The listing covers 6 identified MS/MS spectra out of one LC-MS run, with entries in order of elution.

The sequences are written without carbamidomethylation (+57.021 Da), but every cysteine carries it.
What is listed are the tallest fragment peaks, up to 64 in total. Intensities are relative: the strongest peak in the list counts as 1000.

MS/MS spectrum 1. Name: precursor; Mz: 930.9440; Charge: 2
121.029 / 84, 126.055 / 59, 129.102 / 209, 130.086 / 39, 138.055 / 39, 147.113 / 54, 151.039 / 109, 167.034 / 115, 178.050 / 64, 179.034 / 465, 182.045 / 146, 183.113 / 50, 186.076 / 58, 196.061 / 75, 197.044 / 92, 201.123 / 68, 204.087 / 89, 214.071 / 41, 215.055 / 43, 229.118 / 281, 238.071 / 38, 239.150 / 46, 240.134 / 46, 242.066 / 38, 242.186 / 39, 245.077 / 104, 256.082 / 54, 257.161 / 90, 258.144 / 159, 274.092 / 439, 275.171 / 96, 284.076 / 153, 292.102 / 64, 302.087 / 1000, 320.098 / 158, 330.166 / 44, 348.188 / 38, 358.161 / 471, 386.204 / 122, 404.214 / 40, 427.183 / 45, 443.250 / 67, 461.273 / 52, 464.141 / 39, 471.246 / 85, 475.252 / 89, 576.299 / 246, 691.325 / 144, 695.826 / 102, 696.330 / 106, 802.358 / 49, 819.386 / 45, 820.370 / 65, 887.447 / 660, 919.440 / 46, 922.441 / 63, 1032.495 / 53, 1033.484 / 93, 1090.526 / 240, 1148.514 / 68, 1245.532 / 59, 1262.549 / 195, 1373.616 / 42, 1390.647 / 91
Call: IDEIKNDNVQ(deam)DTAEQK
Probability correct: 0.90
Next best: IDEIKNDN(deam)VQDTAEQK (prob. 0.05)
Positional isomers that this scan does not fully resolve.
Protein: Tumor necrosis factor receptor superfamily member 6 (FAS, P25445); Residues: 259-274; Order taken from the database: I1-D2
Ion assignments for the first candidate: y1-H2O 129.102, y1-NH3 130.086, y1 147.113, a2 201.123, b2 229.118, y2-H2O 257.161, y2-NH3 258.144, y2 275.171, a3 330.166, b3 358.161, y3-H2O 386.204, y3 404.214, a4 443.250, b4 471.246, y4 475.252, y5 576.299, y6 691.325, y12 2+ 695.826, y12 2+ M+1 696.330, y7-H2O 802.358, y7 820.370, y8 919.440, prec-NH3 2+ 922.441, y9 1033.484, y10 1148.514, y11-NH3 1245.532, y11 1262.549, y12-NH3 1373.616, y12 1390.647

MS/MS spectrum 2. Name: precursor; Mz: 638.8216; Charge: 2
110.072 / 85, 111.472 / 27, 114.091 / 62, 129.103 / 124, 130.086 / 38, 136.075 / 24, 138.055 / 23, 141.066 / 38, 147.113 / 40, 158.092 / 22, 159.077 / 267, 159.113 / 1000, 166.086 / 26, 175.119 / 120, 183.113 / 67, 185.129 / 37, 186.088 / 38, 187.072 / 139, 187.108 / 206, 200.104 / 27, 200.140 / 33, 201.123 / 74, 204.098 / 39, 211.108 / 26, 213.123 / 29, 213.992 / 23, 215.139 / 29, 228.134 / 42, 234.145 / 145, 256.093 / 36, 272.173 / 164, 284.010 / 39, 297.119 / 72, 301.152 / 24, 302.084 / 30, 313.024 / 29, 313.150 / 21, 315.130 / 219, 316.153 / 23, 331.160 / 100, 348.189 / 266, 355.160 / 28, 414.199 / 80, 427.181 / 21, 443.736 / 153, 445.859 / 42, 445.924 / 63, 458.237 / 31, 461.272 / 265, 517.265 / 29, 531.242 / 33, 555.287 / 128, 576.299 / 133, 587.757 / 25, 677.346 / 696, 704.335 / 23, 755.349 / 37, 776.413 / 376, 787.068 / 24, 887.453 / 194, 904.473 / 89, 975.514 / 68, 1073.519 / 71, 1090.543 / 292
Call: SVN(deam)AQVTDINSK
Probability correct: 0.99
Next best: none in contention
Protein: Tumor necrosis factor receptor superfamily member 6 (FAS, P25445); Residues: 22-33; Order taken from the database: S1-V2
Ion assignments: y1-H2O 129.103, y1-NH3 130.086, y1 147.113, internal-N(deam)A-CO 159.077, a2 159.113, internal-VT-H2O 183.113, internal-N(deam)A 187.072, b2 187.108, internal-AQ 200.104, internal-QV-CO 200.140, internal-VT 201.123, internal-QV 228.134, y2 234.145, internal-N(deam)AQ 315.130, internal-VTD 316.153, y3-NH3 331.160, y3 348.189, b4-H2O 355.160, internal-VN(deam)AQ 414.199, y8-H2O 2+ 443.736, y4 461.272, y5 576.299, y6 677.346, y7 776.413, y8-NH3 887.453, y8 904.473, y9 975.514, y10-NH3 1073.519, y10 1090.543

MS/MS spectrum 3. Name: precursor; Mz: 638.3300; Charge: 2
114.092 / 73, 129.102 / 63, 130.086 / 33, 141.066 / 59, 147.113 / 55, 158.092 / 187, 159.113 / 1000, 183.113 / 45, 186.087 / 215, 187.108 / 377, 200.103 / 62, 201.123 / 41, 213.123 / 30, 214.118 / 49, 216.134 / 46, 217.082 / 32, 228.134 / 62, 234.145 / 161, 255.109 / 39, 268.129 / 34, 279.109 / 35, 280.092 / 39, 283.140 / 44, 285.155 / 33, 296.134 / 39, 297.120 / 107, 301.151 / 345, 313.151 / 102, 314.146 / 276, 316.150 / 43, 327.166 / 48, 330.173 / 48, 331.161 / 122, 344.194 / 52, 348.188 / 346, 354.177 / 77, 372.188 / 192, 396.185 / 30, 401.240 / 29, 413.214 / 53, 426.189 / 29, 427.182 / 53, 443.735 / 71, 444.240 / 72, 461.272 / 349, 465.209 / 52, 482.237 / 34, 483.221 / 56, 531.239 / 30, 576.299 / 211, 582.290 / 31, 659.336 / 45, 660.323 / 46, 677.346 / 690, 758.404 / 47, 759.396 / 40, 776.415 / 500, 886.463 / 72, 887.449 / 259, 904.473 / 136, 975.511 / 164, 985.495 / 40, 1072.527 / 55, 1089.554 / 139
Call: SVNAQVTDINSK
Probability correct: 0.99
Next best: none in contention
Protein: Tumor necrosis factor receptor superfamily member 6 (FAS, P25445); Residues: 22-33; Order taken from the database: S1-V2
Ion assignments: y1-H2O 129.102, y1-NH3 130.086, y1 147.113, internal-NA-CO 158.092, a2 159.113, internal-VT-H2O 183.113, internal-NA 186.087, b2 187.108, internal-AQ 200.103, internal-VT 201.123, internal-VN 214.118, y2-H2O 216.134, internal-TD 217.082, internal-QV 228.134, y2 234.145, b3-H2O 283.140, internal-VNA 285.155, b3 301.151, internal-NAQ 314.146, internal-VTD 316.150, y3-H2O 330.173, y3-NH3 331.161, a4 344.194, y3 348.188, b4-H2O 354.177, b4 372.188, internal-VNAQ 413.214, y8-H2O 2+ 443.735, y8-H2O 2+ M+1 444.240, y4 461.272, b5-H2O 482.237, b5-NH3 483.221, y5 576.299, b6-NH3 582.290, y6-H2O 659.336, y6-NH3 660.323, y6 677.346, y7-H2O 758.404, y7 776.415, y8-H2O 886.463, y8-NH3 887.449, y8 904.473, y9 975.511, y10-NH3 1072.527, y10 1089.554

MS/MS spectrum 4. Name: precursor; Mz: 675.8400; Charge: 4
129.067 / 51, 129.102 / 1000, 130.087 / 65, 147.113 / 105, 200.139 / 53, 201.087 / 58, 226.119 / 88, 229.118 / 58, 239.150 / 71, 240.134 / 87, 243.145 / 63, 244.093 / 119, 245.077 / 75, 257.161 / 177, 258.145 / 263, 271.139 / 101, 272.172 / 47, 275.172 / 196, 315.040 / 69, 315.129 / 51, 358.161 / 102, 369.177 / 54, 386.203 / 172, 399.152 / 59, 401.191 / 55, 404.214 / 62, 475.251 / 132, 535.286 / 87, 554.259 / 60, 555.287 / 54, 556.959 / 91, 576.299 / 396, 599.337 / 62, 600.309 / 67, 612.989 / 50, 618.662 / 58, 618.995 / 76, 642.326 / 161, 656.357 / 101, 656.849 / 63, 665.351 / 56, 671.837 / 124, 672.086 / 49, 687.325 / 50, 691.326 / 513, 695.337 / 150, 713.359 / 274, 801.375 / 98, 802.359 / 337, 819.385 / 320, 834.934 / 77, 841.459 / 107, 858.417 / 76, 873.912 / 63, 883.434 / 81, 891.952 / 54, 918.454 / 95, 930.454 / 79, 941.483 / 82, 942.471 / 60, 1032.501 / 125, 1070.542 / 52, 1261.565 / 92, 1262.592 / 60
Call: KNGVNEAKIDEIKNDNVQDTAEQK
Probability correct: 0.99
Next best: none in contention
Protein: Tumor necrosis factor receptor superfamily member 6 (FAS, P25445); Residues: 251-274; Order taken from the database: K1-N2, G3-E6, E11-I12, N14-D15
Ion assignments: y1-H2O 129.102, y1-NH3 130.087, y1 147.113, internal-AK 200.139, internal-EA 201.087, b2-NH3 226.119, internal-ID 229.118, b2 243.145, internal-NE 244.093, internal-DE 245.077, y2-H2O 257.161, y2-NH3 258.145, internal-NGV 271.139, a3 272.172, y2 275.172, internal-NEA 315.129, internal-IDE 358.161, y3-H2O 386.203, y7-H2O 2+ 401.191, y3 404.214, y4 475.251, b10 2+ 535.286, b15 3+ 556.959, y5 576.299, b6 642.326, y6 691.326, y12 2+ 695.337, b7 713.359, y7-H2O 801.375, y7-NH3 802.359, y7 819.385, b15 2+ 834.934, b8 841.459, y15 2+ 873.912, b16-NH3 2+ 883.434, b16 2+ 891.952, y8 918.454, y16 2+ 930.454, b17 2+ 941.483, y9 1032.501, y11 1261.565

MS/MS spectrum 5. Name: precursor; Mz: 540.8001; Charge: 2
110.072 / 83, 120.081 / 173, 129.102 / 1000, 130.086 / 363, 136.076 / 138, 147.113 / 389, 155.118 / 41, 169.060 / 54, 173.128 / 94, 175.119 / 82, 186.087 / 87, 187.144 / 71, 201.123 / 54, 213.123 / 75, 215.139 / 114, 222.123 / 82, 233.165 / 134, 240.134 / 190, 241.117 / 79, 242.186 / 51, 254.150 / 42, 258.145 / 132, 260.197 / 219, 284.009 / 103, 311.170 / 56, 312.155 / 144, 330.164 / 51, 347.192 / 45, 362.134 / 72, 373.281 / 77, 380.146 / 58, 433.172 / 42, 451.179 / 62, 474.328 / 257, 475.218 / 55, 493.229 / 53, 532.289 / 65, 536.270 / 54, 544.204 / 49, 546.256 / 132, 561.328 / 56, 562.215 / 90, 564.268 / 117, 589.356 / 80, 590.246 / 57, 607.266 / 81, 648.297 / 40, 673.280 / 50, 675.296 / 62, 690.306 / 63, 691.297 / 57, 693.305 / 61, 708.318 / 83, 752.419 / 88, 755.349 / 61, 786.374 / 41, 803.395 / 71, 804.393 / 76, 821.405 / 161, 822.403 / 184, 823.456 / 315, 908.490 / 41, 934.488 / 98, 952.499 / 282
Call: KEAYDTLIK
Probability correct: 0.99
Next best: none in contention
Protein: Tumor necrosis factor receptor superfamily member 6 (FAS, P25445); Residues: 288-296; Order taken from the database: none
Ion assignments: y1-H2O 129.102, y1-NH3 130.086, imm Y 136.076, y1 147.113, internal-TL-CO 187.144, internal-TL 215.139, b2-H2O 240.134, b2-NH3 241.117, y2-H2O 242.186, b2 258.145, y2 260.197, b3-H2O 311.170, b3-NH3 312.155, internal-DTL 330.164, internal-YDT-H2O 362.134, y3 373.281, internal-YDT 380.146, internal-AYDT 451.179, y4 474.328, b4-NH3 475.218, internal-YDTL 493.229, prec-NH3 2+ 532.289, y5 589.356, b5-NH3 590.246, b5 607.266, b6-H2O 690.306, b6-NH3 691.297, b6 708.318, y6 752.419, b7-H2O 803.395, b7 821.405, y7 823.456, b8 934.488, y8 952.499

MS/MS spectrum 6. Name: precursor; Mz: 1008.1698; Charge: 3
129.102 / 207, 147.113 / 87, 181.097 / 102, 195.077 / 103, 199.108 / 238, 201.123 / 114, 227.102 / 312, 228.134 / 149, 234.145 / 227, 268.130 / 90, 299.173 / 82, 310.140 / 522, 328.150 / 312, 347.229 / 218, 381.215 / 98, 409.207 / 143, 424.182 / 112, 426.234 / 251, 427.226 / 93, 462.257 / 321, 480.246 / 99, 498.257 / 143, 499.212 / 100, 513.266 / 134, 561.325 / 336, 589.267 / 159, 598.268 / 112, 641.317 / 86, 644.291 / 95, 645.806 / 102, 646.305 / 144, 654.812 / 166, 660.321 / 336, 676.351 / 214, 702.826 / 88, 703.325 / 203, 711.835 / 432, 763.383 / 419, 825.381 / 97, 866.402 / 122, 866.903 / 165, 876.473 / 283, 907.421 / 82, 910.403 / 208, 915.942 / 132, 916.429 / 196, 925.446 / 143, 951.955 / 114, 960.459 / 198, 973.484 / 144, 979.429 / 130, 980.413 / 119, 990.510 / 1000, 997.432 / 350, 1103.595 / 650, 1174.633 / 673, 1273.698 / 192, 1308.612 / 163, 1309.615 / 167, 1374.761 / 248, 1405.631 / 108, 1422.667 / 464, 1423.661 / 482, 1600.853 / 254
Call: KENQGSHESPTLNPETVAINLSDVDLSK
Probability correct: 0.99
Next best: none in contention
Protein: Tumor necrosis factor receptor superfamily member 6 (FAS, P25445); Residues: 204-231; Order taken from the database: K1-E8, P10-T11, P14-E15
Ion assignments: y1-H2O 129.102, y1 147.113, internal-PT-H2O 181.097, internal-PT 199.108, internal-TV 201.123, internal-PE 227.102, internal-LN 228.134, y2 234.145, internal-AIN 299.173, internal-PET-H2O 310.140, internal-PET 328.150, y3 347.229, internal-PTLN 426.234, y4 462.257, internal-PETVA 498.257, y5 561.325, b11-H2O 2+ 589.267, b11 2+ 598.268, b12-H2O 2+ 645.806, b12-NH3 2+ 646.305, b12 2+ 654.812, y6 676.351, b13-H2O 2+ 702.826, b13-NH3 2+ 703.325, b13 2+ 711.835, y7 763.383, b16-H2O 2+ 866.402, b16-H2O 2+ M+1 866.903, y8 876.473, b8 910.403, b17-H2O 2+ 915.942, b17-NH3 2+ 916.429, b18 2+ 960.459, y9-NH3 973.484, b9-H2O 979.429, b9-NH3 980.413, y9 990.510, b9 997.432, y10 1103.595, y11 1174.633, y12 1273.698, b12 1308.612, b12 M+1 1309.615, y13 1374.761, b13-NH3 1405.631, b13 1422.667, b13 M+1 1423.661, y15 1600.853

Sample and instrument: Derived from Homo sapiens. The enzyme used for digestion was trypsin. Fragmentation technique: HCD.